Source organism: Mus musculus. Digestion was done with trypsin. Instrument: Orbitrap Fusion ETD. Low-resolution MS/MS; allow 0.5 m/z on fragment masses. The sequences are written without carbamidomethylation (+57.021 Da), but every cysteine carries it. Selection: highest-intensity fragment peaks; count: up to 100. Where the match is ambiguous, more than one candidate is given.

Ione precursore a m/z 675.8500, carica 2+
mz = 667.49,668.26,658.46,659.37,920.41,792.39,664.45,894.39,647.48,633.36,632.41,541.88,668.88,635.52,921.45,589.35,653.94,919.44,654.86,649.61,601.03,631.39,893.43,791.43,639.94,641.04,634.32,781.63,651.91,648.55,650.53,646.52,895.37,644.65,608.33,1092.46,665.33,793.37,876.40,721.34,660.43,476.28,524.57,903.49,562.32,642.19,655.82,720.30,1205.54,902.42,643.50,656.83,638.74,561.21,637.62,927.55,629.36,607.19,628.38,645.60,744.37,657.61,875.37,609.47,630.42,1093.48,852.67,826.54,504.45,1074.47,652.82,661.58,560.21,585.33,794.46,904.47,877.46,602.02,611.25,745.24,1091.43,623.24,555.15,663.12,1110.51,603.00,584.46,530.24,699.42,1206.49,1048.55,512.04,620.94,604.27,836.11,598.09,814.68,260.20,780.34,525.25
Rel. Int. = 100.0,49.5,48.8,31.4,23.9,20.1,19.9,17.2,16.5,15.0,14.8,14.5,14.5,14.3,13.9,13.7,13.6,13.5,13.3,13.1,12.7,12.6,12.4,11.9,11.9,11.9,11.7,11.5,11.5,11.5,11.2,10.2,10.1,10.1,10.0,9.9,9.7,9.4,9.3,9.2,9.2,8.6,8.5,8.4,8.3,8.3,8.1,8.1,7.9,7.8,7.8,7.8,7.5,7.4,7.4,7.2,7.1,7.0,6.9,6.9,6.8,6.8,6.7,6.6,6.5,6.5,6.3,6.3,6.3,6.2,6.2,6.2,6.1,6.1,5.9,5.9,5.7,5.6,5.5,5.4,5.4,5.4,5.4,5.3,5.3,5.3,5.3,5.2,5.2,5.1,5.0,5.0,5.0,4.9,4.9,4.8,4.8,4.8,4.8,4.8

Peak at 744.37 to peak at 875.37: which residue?
The spacing comes out at 131.00. That corresponds to methionine (M), residue mass 131.04.

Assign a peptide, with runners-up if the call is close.
SSEKQALMSELK (secure, 99%)

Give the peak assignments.
ion	m/z
y2	260.20
y4	476.28
y5	607.19
y6	720.30
y7	791.43
y8	919.44
y9++	524.57
y11++	632.41
b5	560.21
b6	631.39
b7	744.37
b8	875.37
b10	1091.43
y8-NH3	902.42
b10-NH3	1074.47

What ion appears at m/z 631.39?
Ion b6 is the peak at m/z 631.39: the first 6 residues (SSEKQA), charge 1+.

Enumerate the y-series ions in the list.
y2, y4, y5, y6, y7, y8, y9 and y11.

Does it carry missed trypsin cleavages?
1: after K4.

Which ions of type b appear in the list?
b5, b6, b7, b8 and b10.